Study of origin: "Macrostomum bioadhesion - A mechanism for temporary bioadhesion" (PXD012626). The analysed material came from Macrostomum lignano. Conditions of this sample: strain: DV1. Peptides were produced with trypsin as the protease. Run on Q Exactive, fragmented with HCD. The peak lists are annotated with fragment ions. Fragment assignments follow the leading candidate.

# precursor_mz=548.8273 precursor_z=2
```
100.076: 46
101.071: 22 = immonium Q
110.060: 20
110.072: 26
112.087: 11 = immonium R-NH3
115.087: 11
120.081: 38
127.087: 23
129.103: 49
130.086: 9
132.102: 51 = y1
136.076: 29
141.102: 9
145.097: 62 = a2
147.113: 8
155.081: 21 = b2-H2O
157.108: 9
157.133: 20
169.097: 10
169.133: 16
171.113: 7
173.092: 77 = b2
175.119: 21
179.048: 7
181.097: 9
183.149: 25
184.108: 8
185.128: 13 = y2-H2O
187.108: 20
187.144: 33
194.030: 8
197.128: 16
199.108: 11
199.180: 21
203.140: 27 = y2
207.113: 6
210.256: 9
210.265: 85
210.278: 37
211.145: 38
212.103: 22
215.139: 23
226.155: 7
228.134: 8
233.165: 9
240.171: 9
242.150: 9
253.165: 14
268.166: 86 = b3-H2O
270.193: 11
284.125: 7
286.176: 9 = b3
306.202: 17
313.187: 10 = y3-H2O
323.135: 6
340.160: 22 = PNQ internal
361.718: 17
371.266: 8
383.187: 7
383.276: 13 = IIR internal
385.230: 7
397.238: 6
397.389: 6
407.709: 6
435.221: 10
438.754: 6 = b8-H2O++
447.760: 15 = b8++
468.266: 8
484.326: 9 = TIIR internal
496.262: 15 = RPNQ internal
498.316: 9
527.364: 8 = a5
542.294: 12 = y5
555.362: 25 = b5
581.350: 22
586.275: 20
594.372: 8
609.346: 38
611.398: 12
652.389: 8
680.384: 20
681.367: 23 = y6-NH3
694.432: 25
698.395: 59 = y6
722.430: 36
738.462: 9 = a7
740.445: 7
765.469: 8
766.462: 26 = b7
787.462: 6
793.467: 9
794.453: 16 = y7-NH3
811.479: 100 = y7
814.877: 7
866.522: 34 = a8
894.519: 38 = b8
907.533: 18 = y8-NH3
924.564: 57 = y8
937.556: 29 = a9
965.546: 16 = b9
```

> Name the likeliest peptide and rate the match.
1. ATIIRPNQAL (confident, 99%)